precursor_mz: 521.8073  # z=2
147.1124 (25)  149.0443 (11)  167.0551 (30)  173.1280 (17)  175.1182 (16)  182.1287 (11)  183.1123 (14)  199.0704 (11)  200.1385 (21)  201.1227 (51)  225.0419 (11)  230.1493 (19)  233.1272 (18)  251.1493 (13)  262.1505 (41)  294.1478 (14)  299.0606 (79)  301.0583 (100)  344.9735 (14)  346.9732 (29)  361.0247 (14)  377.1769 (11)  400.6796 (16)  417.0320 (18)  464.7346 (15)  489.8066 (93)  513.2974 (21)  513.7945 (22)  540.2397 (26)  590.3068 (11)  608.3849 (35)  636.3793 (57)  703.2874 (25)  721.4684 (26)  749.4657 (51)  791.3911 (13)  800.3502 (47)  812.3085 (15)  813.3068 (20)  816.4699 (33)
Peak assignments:
147.1124: y1+ +K
294.1478: y2+ +M(ox)
636.3793: b6+
749.4657: b7+ +L
230.1493: y2-CH4SO+
608.3849: a6+
721.4684: a7+
489.8066: precursor-CH4SO++
513.2974: precursor-NH3++
513.7945: precursor-NH3++ isotope
Assignment: RVPSPVLM(ox)K - good
Modified residues: oxidation on M8 | Chemical formula: C46H83N13O12S | Calculated monoisotopic mass: 1041.6005 Da | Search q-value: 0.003 | Order taken from the database: R1-V6

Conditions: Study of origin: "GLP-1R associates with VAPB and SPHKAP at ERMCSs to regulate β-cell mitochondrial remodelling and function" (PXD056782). The specimen is from Rattus norvegicus. Anti-FLAG bead pull-down of SNAP/FLAG-hGLP-1R from INS-1 832/3 lysates; on-bead trypsin digestion in 1 M urea, C18 desalting; nano-LC on 75 cm C18 column, 90 min gradient; Q Exactive positive-mode DDA top-12 HCD. Recorded for this sample: material: beta cell line (insulinoma cells); extract: anti-FLAG co-immunoprecipitate, on-bead tryptic digest. Protease: trypsin. The spectra come from Q Exactive, and fragmentation was by HCD.